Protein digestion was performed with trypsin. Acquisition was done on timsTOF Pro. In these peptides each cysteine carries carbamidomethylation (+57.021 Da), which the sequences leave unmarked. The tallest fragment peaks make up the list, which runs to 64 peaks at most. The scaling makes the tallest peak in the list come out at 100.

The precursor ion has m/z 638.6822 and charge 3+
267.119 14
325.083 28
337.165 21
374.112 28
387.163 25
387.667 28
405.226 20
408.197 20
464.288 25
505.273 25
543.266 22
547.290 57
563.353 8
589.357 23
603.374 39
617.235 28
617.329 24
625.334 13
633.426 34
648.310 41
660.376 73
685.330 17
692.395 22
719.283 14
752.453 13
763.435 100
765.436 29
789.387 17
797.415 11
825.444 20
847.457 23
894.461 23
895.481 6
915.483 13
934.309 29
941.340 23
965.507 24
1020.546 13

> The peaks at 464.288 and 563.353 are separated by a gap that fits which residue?
Gap: 99.065 | Match: valine (V) | Residue mass: 99.068

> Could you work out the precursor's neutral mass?
1913.025 Da; that is (m/z − 1.00728) times 3.

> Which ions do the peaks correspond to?
b4 at 337.165, int WAE at 387.163, y4 at 464.288, b6 at 547.290, y5 at 563.353, b7 at 660.376, y6 at 692.395, y7 at 763.435, b10 at 965.507, y9 at 1020.546

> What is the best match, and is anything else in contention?
GHAAPLLYAAWAEVGFIK (99%)

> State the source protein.
Transketolase (A0A8C2AFC8, Cyprinus carpio), residues 83 to 100 (other genes whose proteins hold it: 13).

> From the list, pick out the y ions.
y4, y5, y6, y7 and y9.

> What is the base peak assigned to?
Ion y7 is the peak at m/z 763.435: the last 7 residues (AEVGFIK), charge 1+.

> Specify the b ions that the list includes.
b4, b6, b7 and b10.